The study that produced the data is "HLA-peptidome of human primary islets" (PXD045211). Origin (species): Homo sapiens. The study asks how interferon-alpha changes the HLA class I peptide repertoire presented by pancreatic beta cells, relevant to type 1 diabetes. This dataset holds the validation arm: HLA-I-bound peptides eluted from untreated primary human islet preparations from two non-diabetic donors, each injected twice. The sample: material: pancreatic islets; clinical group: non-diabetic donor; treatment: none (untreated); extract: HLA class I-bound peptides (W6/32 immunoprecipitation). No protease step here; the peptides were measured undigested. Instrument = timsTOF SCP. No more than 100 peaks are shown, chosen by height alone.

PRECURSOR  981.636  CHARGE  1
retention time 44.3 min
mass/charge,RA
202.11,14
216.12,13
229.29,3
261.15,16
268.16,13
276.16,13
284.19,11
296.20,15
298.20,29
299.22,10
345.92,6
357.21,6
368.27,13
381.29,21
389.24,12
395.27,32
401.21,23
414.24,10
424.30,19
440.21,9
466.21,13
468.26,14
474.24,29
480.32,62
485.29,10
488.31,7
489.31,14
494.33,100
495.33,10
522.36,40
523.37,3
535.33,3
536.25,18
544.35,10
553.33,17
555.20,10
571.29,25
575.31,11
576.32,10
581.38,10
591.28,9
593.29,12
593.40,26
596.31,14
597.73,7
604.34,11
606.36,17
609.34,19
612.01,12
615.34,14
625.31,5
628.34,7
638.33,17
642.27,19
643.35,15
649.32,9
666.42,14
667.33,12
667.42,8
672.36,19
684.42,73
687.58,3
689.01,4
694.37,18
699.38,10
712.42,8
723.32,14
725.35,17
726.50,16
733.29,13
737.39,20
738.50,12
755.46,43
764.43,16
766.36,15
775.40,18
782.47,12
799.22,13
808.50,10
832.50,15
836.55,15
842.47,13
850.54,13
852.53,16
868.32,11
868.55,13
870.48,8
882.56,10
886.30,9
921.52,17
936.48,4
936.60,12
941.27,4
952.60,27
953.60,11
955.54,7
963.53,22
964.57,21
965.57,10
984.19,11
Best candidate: ILAPVVKEI
Match confidence: 50%
Competing matches: LLAPVVKEI, 50%
Leucine and isoleucine cannot be told apart here.
Identified fragments for the leading candidate: 261.15 y2 +EI, 389.24 y3 +K, 488.31 y4 +V, 684.42 y6 +PV, 755.46 y7 +A, 868.55 y8 +L, 395.27 b4, 494.33 b5 +V, 593.40 b6 +V, 850.54 b8 +KE, 666.42 y6-H2O, 268.16 internal-APV, 296.20 internal-PVV, 357.21 internal-VKE, 553.33 internal-PVVKE, 495.33 b5 isotope, 667.42 y6-H2O isotope